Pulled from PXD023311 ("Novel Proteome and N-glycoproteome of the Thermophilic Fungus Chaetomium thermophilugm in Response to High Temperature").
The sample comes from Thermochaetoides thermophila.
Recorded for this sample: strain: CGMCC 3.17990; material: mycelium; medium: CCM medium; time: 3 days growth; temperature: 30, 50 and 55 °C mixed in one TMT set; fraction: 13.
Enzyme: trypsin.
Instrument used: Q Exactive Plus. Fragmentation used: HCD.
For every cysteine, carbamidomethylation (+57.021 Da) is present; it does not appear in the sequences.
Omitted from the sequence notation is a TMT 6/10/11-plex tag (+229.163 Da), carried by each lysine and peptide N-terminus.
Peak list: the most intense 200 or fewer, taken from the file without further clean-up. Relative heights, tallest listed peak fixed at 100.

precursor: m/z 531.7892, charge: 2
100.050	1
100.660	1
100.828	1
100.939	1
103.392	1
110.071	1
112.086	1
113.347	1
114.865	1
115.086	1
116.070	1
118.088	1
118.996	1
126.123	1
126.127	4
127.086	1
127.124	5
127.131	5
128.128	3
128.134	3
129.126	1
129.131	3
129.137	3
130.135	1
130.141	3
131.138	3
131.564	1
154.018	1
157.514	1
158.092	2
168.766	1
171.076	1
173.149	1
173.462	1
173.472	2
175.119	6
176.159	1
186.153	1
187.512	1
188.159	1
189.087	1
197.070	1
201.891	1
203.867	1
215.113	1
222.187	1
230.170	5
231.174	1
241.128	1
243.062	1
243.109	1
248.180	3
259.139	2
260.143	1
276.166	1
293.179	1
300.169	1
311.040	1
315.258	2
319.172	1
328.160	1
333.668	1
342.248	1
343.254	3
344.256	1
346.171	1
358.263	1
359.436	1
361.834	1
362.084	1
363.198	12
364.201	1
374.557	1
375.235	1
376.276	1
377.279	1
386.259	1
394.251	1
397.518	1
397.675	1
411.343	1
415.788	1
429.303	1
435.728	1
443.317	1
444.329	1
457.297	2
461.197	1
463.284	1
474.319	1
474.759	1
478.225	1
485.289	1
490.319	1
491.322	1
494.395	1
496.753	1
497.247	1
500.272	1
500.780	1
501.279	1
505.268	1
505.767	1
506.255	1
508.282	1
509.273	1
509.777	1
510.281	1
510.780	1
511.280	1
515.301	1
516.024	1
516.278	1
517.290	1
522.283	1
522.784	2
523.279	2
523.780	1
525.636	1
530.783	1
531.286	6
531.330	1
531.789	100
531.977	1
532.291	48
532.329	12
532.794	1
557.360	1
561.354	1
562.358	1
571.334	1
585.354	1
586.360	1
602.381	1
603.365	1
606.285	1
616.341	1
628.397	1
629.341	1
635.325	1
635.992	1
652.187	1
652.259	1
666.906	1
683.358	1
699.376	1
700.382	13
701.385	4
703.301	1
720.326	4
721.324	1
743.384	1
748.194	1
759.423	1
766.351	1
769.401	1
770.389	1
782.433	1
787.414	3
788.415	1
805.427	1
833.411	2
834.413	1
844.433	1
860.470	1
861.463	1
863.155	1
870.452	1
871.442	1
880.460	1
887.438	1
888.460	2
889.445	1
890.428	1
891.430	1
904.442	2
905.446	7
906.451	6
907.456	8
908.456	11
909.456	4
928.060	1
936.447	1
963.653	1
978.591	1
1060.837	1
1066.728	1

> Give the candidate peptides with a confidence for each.
1) INQDSTR 99%

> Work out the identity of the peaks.
imm. R-NH3 112.086
reporter ion 126.123
reporter ion 126.127
reporter ion 127.124
reporter ion 127.131
reporter ion 128.128
reporter ion 128.134
reporter ion 129.126
reporter ion 129.131
reporter ion 129.137
reporter ion 130.135
reporter ion 130.141
reporter ion 131.138
y1-NH3 158.092
internal ST-H2O 171.076
y1 175.119
internal ST 189.087
internal NQ-CO 215.113
tag ion 230.170
tag ion isotope 231.174
internal NQ 243.109
y2-NH3 259.139
y2-NH3 isotope 260.143
y2 276.166
a1 315.258
b1 343.254
b1 isotope 344.256
y3-NH3 346.171
y3 363.198
y3 isotope 364.201
a2 429.303
b2 457.297
y4-NH3 461.197
y4 478.225
prec-H2O^2 522.784
prec-NH3^2 523.279
prec-NH3^2 isotope 523.780
prec^2 531.789
prec^2 isotope 532.291
prec^2 2nd isotope 532.794
a3 557.360
b3 585.354
b3 isotope 586.360
y5 606.285
b4-NH3 683.358
b4 700.382
b4 isotope 701.385
y6-NH3 703.301
y6 720.326
y6 isotope 721.324
a5 759.423
b5-H2O 769.401
b5-NH3 770.389
b5 787.414
b5 isotope 788.415
a6 860.470
b6-H2O 870.452
b6-NH3 871.442
b6 888.460

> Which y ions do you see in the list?
y1, y2, y3, y4, y5 and y6.